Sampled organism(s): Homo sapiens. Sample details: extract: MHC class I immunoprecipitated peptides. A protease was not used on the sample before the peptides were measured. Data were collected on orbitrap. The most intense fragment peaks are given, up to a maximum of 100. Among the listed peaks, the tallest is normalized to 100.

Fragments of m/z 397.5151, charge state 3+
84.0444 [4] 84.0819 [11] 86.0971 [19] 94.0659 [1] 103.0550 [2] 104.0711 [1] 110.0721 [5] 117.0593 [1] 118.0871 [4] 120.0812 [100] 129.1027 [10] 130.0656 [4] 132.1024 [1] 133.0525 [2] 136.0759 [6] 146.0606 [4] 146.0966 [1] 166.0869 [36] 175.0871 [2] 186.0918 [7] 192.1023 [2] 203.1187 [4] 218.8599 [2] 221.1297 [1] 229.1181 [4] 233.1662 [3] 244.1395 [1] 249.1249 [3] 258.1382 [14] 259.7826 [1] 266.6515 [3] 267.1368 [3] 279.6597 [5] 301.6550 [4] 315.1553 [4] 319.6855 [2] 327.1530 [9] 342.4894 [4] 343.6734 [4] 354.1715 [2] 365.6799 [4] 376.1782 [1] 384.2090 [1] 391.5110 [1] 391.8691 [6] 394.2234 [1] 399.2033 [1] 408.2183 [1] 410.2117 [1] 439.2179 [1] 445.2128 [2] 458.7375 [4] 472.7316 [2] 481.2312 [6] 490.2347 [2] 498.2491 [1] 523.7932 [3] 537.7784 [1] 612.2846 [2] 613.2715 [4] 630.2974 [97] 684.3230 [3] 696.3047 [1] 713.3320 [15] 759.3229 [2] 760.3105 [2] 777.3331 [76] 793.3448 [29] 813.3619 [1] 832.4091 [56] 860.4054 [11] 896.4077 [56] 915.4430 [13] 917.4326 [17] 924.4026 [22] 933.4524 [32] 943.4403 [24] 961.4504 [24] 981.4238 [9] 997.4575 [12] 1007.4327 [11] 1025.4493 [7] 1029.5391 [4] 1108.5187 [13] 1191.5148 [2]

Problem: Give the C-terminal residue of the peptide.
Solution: Phenylalanine (F).

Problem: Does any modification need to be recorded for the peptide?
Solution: Yes; oxidation on M6.

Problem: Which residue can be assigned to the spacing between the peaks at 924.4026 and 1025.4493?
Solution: The interval measures 101.0467 and matches threonine (T), residue mass 101.0477.

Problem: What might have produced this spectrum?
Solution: RRSDDM[Oxidation]FTF (99%)

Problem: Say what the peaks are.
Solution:
120.0812 immonium F
630.2974 b5
777.3331 b6
896.4077 a7
166.0869 y1
961.4504 b8-CH4SO
924.4026 b7
713.3320 b6-CH4SO
258.1382 b4^2+
997.4575 a8
860.4054 b7-CH4SO
1007.4327 b8-H2O
1025.4493 b8
613.2715 b5-NH3
267.1368 y2
249.1249 y2-H2O
759.3229 b6-H2O
760.3105 b6-NH3
612.2846 b5-H2O
244.1395 int RS
391.5110 p-H2O^3+

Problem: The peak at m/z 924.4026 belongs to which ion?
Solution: At m/z 924.4026 the ion is b7, which denotes the first 7 residues (RRSDDMF), charge 1+.

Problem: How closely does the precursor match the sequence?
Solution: From the calculated m/z, 397.5135, an error of +4.1 ppm follows.

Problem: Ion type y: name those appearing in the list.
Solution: y1 and y2.

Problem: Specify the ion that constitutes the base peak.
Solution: m/z 120.0812: immonium F, the immonium ion of phenylalanine.